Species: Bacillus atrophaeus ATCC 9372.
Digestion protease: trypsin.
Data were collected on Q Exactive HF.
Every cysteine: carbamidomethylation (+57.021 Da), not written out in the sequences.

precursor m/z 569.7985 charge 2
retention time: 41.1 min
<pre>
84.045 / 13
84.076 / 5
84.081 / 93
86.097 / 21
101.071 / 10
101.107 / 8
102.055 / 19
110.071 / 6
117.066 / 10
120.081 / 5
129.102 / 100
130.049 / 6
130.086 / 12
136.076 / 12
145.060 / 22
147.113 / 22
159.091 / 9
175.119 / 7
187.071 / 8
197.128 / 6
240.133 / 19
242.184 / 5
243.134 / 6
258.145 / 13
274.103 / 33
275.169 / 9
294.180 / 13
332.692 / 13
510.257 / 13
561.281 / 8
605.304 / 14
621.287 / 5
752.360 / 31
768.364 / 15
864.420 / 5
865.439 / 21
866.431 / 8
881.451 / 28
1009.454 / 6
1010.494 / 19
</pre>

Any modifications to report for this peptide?
No.

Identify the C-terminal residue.
K, that is, lysine.

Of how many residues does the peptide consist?
9 residues.

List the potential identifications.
{"KELYSGWQK": 0.99}

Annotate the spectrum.
m/z 84.045: immonium E-H2O
m/z 84.081: immonium K-NH3
m/z 86.097: immonium L/I
m/z 101.071: immonium Q
m/z 101.107: a1
m/z 102.055: immonium E
m/z 129.102: y1-H2O
m/z 130.086: y1-NH3
m/z 136.076: immonium Y
m/z 147.113: y1
m/z 159.091: immonium W
m/z 240.133: b2-H2O
m/z 258.145: b2
m/z 275.169: y2
m/z 561.281: parent-NH3 2+
m/z 605.304: y5
m/z 768.364: y6
m/z 864.420: b7
m/z 881.451: y7
m/z 1010.494: y8